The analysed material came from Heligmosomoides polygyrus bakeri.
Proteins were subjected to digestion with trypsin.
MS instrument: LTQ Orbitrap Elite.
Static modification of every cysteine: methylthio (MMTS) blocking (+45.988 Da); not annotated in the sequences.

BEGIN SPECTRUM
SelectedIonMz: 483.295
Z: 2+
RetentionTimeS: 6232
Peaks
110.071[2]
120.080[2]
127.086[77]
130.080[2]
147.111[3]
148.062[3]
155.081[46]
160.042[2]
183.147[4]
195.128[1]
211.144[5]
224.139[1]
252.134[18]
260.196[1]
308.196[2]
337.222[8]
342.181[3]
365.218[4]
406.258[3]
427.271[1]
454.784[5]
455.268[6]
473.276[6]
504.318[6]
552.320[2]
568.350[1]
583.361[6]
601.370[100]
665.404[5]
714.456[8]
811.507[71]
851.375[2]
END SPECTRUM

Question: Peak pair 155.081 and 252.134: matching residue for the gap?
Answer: The observed gap, 97.053, agrees with the residue mass of proline (P), 97.053.

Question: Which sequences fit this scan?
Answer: GPPLPPFLK (prob. 99%)

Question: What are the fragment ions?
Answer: 120.080 -> F immonium, 127.086 -> a2+, 147.111 -> y1+, 155.081 -> b2+, 211.144 -> int(PL), 224.139 -> a3+, 252.134 -> b3+, 260.196 -> y2+, 308.196 -> int(PPL), 337.222 -> a4+, 342.181 -> int(PPF), 365.218 -> b4+, 406.258 -> y7++, 454.784 -> y8++, 455.268 -> int(LPPF), 504.318 -> y4+, 552.320 -> int(PLPPF), 601.370 -> y5+, 665.404 -> int(PLPPFL), 714.456 -> y6+, 811.507 -> y7+

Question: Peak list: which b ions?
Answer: b2, b3 and b4.

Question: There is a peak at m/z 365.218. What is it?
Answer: The peak at m/z 365.218 is b4+: the first 4 residues (GPPL), charge 1+.

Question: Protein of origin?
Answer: DUF148 domain-containing protein (A0A183F1W0), residues 54 to 62; number of other genes with the same peptide: 1.

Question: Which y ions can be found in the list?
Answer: y1, y2, y4, y5, y6, y7 and y8.